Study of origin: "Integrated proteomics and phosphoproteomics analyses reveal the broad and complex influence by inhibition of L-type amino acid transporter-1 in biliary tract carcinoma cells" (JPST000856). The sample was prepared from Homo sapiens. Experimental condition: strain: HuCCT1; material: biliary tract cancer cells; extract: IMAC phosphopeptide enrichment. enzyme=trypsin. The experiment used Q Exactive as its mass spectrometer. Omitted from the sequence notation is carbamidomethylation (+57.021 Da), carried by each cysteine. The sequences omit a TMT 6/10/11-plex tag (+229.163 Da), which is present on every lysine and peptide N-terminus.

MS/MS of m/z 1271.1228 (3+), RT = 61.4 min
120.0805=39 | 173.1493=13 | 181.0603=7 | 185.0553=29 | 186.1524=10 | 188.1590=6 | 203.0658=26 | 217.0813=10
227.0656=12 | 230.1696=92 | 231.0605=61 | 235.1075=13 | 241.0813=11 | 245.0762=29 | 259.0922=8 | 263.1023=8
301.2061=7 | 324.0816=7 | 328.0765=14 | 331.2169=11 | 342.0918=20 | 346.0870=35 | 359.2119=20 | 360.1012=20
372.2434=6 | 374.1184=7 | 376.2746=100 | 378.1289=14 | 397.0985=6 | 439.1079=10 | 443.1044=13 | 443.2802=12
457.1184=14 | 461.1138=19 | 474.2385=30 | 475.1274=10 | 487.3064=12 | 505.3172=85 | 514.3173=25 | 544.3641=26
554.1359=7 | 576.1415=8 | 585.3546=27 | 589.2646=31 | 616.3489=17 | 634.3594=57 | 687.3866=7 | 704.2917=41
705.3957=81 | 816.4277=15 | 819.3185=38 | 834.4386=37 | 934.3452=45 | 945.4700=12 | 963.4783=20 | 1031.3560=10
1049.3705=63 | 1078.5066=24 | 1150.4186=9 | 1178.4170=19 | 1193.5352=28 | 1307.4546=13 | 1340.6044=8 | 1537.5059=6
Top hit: EDDDDDDEEDDDEDDDDDDFDDEEAEEK (confidence 99%)
PTMs: only the fixed ones
Calculated mass: 3810.3357 Da
Precursor mass error: +2.9 ppm
Intensity explained: 84%
Bonds covered: 19 of 27
Taxon: Homo sapiens
Measured neutral mass: 3810.347 Da
Annotated peaks: [(120.0805, "imm(F)"), (203.0658, "internal DD-CO"), (217.0813, "internal DE-CO"), (227.0656, "internal DE-H2O"), (230.1696, "whole tag"), (231.0605, "internal DD"), (235.1075, "internal DF-CO"), (241.0813, "internal EE-H2O"), (245.0762, "internal DE"), (259.0922, "internal EE"), (263.1023, "internal DF"), (331.2169, "a1"), (342.0918, "internal DDE-H2O"), (346.0870, "internal DDD"), (359.2119, "b1"), (360.1012, "internal DDE"), (374.1184, "internal DEE"), (376.2746, "y1"), (378.1289, "internal DDF"), (461.1138, "internal DDDD"), (474.2385, "b2"), (475.1274, "internal DDDE"), (487.3064, "y2-H2O"), (505.3172, "y2"), (589.2646, "b3"), (616.3489, "y3-H2O"), (634.3594, "y3"), (687.3866, "y4-H2O"), (704.2917, "b4"), (705.3957, "y4"), (816.4277, "y5-H2O"), (819.3185, "b5"), (834.4386, "y5"), (934.3452, "b6"), (945.4700, "y6-H2O"), (963.4783, "y6"), (1031.3560, "b7-H2O"), (1049.3705, "b7"), (1078.5066, "y7"), (1150.4186, "a8"), (1178.4170, "b8"), (1193.5352, "y8"), (1307.4546, "b9"), (1340.6044, "y9"), (1537.5059, "b11")]